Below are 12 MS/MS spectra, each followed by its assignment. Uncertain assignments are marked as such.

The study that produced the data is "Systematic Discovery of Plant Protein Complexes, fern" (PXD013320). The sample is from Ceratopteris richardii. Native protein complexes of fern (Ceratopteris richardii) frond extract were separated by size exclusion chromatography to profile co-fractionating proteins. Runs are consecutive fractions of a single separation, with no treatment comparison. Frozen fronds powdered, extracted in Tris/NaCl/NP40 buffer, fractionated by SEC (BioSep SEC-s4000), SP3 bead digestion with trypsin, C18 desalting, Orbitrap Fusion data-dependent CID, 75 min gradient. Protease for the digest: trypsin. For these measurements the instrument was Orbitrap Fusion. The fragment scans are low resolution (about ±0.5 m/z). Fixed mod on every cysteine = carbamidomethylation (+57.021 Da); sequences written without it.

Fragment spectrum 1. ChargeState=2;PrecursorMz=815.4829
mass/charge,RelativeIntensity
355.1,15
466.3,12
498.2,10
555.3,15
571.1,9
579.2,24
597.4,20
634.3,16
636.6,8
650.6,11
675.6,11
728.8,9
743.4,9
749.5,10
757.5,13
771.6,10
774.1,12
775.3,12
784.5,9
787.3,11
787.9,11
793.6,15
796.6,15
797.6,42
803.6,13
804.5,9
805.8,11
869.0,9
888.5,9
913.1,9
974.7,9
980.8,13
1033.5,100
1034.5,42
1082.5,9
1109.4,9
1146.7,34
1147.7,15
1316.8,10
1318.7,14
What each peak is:
y10 1033.5
y11 +L 1146.7
y13 +AV 1316.8
b6 597.4
b5-H2O 466.3
b6-H2O 579.2
y10 iso1 1034.5
y11 iso1 1147.7
Best hit: TLVAVLPAYLNALSGK (60%); or something unlisted (40%)

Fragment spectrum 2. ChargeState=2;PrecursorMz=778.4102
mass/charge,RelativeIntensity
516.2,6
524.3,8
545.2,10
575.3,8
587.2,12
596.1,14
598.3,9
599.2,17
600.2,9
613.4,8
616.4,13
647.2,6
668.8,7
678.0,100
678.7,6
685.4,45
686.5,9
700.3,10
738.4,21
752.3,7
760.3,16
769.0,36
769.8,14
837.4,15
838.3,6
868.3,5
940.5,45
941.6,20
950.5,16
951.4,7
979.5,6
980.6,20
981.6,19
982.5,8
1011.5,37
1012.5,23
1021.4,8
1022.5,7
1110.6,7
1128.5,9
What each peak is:
y10 940.5
y11 +A 1011.5
y12 +V 1110.6
y14^2+ +PF 678.0
b5 545.2
b6 +A 616.4
b10 1012.5
b6-H2O 598.3
b6-NH3 599.2
a7 685.4
precursor-H2O^2+ 769.0
b6-NH3 iso1 600.2
y10 iso1 941.6
Best hit: NSPFVAPLEGATGPAK (90%)

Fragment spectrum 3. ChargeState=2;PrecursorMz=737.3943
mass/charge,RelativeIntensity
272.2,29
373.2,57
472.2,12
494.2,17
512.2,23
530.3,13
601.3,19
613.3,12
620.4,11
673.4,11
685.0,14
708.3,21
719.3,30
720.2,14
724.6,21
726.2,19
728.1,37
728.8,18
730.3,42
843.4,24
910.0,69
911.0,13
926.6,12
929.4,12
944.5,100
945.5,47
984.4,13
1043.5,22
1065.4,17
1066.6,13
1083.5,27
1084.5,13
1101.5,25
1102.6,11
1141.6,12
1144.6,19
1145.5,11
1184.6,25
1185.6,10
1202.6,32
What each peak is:
y2 +PR 272.2
y3 +T 373.2
y4 +V 472.2
y5 +E 601.3
y6 +E 730.3
y7 +I 843.4
y8 +T 944.5
y9 +V 1043.5
y10 +T 1144.6
b5 530.3
b10 1101.5
b11 +T 1202.6
b5-H2O 512.2
b6-H2O 613.3
b9-H2O 984.4
b10-H2O 1083.5
b11-H2O 1184.6
precursor-H2O^2+ 728.1
y8 iso1 945.5
b10-H2O iso1 1084.5
b10 iso1 1102.6
y10 iso1 1145.5
b11-H2O iso1 1185.6
Best hit: ESITVTIEEVTPR (99%)

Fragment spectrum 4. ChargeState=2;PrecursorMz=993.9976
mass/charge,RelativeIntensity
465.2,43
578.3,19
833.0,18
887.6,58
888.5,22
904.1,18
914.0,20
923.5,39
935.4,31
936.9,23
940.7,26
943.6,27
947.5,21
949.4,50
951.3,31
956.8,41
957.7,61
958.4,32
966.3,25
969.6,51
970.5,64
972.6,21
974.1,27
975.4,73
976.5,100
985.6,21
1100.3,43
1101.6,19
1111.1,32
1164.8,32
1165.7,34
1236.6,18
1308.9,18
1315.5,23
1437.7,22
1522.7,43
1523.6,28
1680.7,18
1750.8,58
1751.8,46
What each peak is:
y5 465.2
y6 +L 578.3
y9 +PVL 887.6
y11 +YN 1164.8
y17 1750.8
b10 1100.3
b14 1522.7
y9 iso1 888.5
b14 iso1 1523.6
y17 iso1 1751.8
Best hit: HVAENSNAYNPVLLSSGSK (90%)

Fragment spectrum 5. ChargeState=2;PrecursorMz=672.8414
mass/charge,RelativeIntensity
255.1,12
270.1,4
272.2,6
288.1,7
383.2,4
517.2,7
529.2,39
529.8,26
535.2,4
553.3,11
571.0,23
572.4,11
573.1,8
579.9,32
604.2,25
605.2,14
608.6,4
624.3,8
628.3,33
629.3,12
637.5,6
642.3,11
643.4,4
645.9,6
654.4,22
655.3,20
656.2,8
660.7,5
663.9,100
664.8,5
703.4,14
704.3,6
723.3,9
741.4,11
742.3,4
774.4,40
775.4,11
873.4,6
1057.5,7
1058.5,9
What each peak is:
y4 517.2
y5 +S 604.2
y6 +V 703.4
y7 +A 774.4
y8 +V 873.4
y10 +PS 1057.5
y10^2+ 529.2
y11^2+ +T 579.9
y12^2+ +D 637.5
b3 +ADT 288.1
b7 642.3
b8 +V 741.4
y11-H2O^2+ 571.0
y12-H2O^2+ 628.3
b3-H2O 270.1
b6-H2O 553.3
b7-H2O 624.3
b8-H2O 723.3
precursor-H2O^2+ 663.9
b7 iso1 643.4
y6 iso1 704.3
b8 iso1 742.3
y7 iso1 775.4
Best hit: ADTPSVAVSNEVR (99%)

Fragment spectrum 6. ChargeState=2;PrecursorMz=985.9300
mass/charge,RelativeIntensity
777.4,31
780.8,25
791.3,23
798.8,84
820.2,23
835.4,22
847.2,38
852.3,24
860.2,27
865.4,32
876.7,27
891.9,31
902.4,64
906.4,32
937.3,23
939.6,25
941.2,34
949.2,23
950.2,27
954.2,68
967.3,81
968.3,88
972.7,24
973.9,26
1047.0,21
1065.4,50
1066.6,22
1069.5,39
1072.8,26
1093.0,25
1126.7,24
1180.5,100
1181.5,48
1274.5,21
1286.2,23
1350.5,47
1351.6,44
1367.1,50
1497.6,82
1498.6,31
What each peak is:
y8 902.4
y9 +Y 1065.4
y10 +D 1180.5
y12 +GI 1350.5
y13 +M[Oxidation] 1497.6
y14^2+ +V 798.8
y16^2+ +GE 891.9
b8 791.3
b9 +D 906.4
b10 +Y 1069.5
y9 iso1 1066.6
y10 iso1 1181.5
y12 iso1 1351.6
y13 iso1 1498.6
Best hit: STGEVM[Oxidation]GIDYGFDM[Oxidation]AFAK (90%)

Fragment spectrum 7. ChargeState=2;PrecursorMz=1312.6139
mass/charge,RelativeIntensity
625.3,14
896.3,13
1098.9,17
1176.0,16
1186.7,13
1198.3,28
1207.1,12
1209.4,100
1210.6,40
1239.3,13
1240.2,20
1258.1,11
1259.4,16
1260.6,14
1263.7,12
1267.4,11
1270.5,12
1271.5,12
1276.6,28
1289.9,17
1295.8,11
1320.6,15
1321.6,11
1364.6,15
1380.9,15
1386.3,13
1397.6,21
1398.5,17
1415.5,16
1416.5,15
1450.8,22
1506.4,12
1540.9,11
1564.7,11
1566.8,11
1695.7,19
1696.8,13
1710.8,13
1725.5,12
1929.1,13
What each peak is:
y5 625.3
y8 +AEA 896.3
y11 +PSE 1209.4
y13 +LQ 1450.8
y14 +N 1564.7
y15 +M 1695.7
y20^2+ 1098.9
y22^2+ +PT 1198.3
b14 1415.5
b19 1929.1
b13-NH3 1270.5
b14-H2O 1397.6
b17-H2O 1710.8
y11 iso1 1210.6
b14-H2O iso1 1398.5
b14 iso1 1416.5
y15 iso1 1696.8
Best hit: AGTPTPTGFVMNLQPSEAEAGFDMR (90%)

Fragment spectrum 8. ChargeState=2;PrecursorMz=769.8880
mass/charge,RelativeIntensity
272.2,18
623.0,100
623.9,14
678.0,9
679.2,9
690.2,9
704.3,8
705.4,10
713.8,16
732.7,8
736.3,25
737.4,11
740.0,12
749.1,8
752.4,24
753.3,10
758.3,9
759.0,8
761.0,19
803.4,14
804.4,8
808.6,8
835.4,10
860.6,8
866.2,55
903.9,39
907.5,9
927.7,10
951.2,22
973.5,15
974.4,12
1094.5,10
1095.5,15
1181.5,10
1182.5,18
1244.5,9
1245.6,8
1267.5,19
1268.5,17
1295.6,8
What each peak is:
y2 +PR 272.2
y6 736.3
y7 +V 835.4
y11 1244.5
y11^2+ 623.0
b6 704.3
b7 +V 803.4
b8 +G 860.6
b11 +YED 1267.5
precursor-H2O^2+ 761.0
y6 iso1 737.4
b7 iso1 804.4
y11 iso1 1245.6
b11 iso1 1268.5
Best hit: FFPQLAVGYEDPR (90%)

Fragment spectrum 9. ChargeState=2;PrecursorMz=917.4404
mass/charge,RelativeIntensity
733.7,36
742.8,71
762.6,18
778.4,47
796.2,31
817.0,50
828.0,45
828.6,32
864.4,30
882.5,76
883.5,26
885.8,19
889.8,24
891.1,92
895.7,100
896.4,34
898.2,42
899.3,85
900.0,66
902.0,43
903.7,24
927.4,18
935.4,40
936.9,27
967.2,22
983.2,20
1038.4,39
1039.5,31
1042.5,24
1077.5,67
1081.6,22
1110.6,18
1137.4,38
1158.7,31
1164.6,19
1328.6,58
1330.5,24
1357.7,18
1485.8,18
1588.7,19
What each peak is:
y8 778.4
y10 +LF 1038.4
y14^2+ 742.8
b7 796.2
b14 1485.8
y10 iso1 1039.5
Best hit: SDFPSDFLFGAITSAMK (90%)

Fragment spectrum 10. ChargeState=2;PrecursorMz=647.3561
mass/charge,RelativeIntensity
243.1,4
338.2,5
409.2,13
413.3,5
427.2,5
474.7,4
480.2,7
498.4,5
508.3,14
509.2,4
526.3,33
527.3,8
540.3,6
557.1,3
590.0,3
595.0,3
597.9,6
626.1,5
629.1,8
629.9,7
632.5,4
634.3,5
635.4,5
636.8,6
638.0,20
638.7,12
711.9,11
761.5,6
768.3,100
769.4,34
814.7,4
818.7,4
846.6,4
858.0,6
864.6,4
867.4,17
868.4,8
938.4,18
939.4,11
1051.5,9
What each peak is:
y5 557.1
y7 +PN 768.3
y8 +V 867.4
y9 +A 938.4
y10 +L 1051.5
b2 +EL 243.1
b4 +LA 427.2
b5 +V 526.3
b3-H2O 338.2
b4-H2O 409.2
b5-H2O 508.3
a5 498.4
b5 iso1 527.3
y7 iso1 769.4
y8 iso1 868.4
y9 iso1 939.4
Best hit: ELLAVPNPSPEK (90%)

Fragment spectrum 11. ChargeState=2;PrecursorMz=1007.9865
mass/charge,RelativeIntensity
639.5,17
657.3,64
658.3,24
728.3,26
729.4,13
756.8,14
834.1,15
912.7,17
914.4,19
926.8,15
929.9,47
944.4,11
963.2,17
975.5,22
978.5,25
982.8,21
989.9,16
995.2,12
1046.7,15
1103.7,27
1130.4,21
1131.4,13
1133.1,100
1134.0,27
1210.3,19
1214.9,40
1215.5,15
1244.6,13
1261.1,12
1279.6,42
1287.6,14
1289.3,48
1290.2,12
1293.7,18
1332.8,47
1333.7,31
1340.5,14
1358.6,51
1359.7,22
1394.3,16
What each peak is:
y7 657.3
y8 +A 728.3
y9 +W 914.4
y11 +DT 1130.4
y12 +Y 1293.7
b11 1287.6
b12 +A 1358.6
b12-H2O 1340.5
y7 iso1 658.3
y8 iso1 729.4
y11 iso1 1131.4
b12 iso1 1359.7
Best hit: ALYFGGLYDTWAPGGGDVR (90%)

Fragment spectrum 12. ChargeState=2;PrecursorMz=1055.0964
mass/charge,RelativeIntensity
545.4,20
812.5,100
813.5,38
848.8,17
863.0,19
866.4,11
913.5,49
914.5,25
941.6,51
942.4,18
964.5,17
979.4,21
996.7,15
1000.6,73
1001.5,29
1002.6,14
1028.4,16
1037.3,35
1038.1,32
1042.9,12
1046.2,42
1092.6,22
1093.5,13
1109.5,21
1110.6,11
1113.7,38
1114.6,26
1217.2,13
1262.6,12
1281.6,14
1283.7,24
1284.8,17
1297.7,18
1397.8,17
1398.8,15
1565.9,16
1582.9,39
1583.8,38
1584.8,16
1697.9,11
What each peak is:
y5 545.4
y8 +PAV 812.5
y9 +T 913.5
y10 +S 1000.6
y11 +L 1113.7
y13 +GL 1283.7
y14 +N 1397.8
y16 +GQ 1582.9
y18^2+ +WI 941.6
b9 996.7
b10 +L 1109.5
b12 +ST 1297.7
y16-NH3 1565.9
b8-NH3 866.4
b9-NH3 979.4
b10-NH3 1092.6
precursor-H2O^2+ 1046.2
y8 iso1 813.5
y9 iso1 914.5
y10 iso1 1001.5
b10-NH3 iso1 1093.5
b10 iso1 1110.6
y11 iso1 1114.6
y13 iso1 1284.8
y14 iso1 1398.8
y16 iso1 1583.8
Best hit: QVWIGQNGLLSTPAVSAVIR (99%)